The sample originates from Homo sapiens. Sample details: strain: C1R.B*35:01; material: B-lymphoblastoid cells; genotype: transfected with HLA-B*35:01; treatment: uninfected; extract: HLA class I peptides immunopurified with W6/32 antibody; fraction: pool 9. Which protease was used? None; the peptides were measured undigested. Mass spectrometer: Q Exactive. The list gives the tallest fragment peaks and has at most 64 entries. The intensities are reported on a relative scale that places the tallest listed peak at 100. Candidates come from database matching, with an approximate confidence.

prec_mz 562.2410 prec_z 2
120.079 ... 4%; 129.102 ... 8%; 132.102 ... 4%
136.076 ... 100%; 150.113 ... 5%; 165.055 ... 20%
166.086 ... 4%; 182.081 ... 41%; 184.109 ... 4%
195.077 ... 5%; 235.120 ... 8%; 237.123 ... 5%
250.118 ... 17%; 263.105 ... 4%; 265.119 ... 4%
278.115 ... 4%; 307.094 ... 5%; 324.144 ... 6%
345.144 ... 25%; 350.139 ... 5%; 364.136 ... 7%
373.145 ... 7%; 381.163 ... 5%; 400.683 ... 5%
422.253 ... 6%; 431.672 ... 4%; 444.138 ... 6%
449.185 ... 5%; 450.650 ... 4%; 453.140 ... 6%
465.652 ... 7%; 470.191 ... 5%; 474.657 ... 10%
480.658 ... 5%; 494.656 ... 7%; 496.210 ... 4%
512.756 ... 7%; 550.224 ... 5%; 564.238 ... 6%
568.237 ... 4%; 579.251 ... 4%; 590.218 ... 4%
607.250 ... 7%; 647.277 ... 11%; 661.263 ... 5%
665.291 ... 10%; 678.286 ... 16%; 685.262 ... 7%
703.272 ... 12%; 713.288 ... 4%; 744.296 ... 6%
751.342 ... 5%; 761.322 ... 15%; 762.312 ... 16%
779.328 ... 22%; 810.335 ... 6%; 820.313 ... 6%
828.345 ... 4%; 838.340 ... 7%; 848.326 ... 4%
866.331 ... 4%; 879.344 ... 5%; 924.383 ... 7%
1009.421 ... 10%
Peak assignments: 136.076 (immonium Y), 182.081 (y1), 184.109 (a2), 195.077 (b2-NH3), 237.123 (int TY-CO), 265.119 (int TY), 345.144 (y2), 381.163 (b7-H2O²⁺), 470.191 (b4), 496.210 (y8-H2O²⁺), 564.238 (int PEEHA), 579.251 (a5), 590.218 (b5-NH3), 607.250 (b5), 661.263 (b6-NH3), 665.291 (int PEEHAT), 678.286 (b6), 751.342 (a7), 761.322 (b7-H2O), 762.312 (b7-NH3), 779.328 (b7), 924.383 (b8-H2O), 1009.421 (y8)
Interpretation: NPEEHATYY
Chance of being right: 99%
Could also be: none
Elemental formula: C50H66N12O18
Cleavages seen: 6 of 8
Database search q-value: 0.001
Protein match: Protein DOP1A (DOP1A, Q5JWR5)
Protein positions: 311-319
Protein's organism: Homo sapiens
Measured neutral mass: 1122.467 Da
Stretches of unproven order: P2-E4